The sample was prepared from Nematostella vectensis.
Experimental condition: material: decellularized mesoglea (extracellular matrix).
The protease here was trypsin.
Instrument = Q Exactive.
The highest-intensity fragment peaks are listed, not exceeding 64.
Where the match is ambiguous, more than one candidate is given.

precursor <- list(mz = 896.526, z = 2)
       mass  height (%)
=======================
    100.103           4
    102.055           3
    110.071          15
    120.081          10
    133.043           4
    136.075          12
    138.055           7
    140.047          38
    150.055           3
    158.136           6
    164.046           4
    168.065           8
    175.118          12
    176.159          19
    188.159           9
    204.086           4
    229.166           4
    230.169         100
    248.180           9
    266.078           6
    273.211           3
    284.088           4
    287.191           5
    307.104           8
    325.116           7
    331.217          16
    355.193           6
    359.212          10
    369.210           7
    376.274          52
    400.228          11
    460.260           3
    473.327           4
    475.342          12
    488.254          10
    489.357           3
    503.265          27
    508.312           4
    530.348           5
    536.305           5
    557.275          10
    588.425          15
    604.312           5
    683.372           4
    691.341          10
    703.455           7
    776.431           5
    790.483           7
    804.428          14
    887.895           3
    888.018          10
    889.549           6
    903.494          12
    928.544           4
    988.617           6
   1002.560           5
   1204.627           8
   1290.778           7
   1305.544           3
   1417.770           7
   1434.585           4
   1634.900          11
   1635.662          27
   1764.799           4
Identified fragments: y1 (376.274) | y2 (475.342) | y3 (588.425) | y4 (703.455) | y5 (790.483) | y6 (889.549) | y7 (988.617) | b1 (331.217) | b3 (503.265) | b4 (604.312) | b5 (691.341) | b6 (804.428) | b7 (903.494) | b8 (1002.560) | b10 (1204.627) | a6 (776.431) | parent-NH3²⁺ (888.018) | intact tag (230.169)
Candidate peptides:
- [TMT6plex]-TGDTSIVVSDIVK[TMT6plex] (secure, 99%)
Mods: a TMT 6/10/11-plex tag on the N-terminus and a TMT 6/10/11-plex tag on K13
Elemental formula: C73[13C]8H140N16[15N]2O26
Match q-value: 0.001
Precursor neutral mass: 1791.037 Da